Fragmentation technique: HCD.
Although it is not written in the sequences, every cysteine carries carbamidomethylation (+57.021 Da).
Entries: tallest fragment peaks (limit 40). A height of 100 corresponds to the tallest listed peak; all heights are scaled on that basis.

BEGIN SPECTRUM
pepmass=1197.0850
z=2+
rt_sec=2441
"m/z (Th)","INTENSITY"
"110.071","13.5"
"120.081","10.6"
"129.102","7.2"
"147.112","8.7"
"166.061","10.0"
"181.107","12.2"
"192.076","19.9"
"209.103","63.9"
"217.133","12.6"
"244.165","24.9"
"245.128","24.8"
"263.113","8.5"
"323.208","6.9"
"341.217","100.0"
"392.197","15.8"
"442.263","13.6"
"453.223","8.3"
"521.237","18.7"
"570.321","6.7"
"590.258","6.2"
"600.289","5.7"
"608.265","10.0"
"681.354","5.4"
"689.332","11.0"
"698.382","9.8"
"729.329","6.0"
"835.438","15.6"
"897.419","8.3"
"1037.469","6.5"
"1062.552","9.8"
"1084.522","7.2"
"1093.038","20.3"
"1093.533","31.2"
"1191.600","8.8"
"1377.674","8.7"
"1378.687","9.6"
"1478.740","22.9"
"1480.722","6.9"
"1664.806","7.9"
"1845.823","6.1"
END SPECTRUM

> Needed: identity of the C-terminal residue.
Lysine, i.e. K.

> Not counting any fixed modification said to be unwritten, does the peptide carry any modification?
Negative.

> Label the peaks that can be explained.
147.112,y1 +K
244.165,y2 +P
341.217,y3 +P
442.263,y4 +T
570.321,y5 +Q
698.382,y6 +Q
835.438,y7 +H
1062.552,y9 +NL
1191.600,y10 +E
1377.674,y11 +W
1478.740,y12 +T
1093.038,y18(2+)
209.103,b2 +AH
453.223,b4 +PF
600.289,b5 +F
729.329,b6 +E
129.102,y1-H2O
323.208,y3-H2O
681.354,y6-NH3
1084.522,y18-NH3(2+)
897.419,b8-H2O
181.107,a2
217.133,int(PF-CO)
245.128,int(PF)
392.197,int(PFF)
521.237,int(PFFE)
608.265,int(PFFES)
110.071,imm. H
120.081,imm. F
1093.533,y18(2+) iso1
1378.687,y11 iso1

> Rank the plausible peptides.
AHPFFESVTWENLHQQTPPK, 99%

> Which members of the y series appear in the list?
y1, y2, y3, y4, y5, y6, y7, y9, y10, y11, y12 and y18.

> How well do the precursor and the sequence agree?
The error is -1.9 ppm, given a calculated m/z of 1197.0873.

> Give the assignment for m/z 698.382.
m/z: 698.382 | Ion: y6 | Description: the last 6 residues (QQTPPK), charge 1+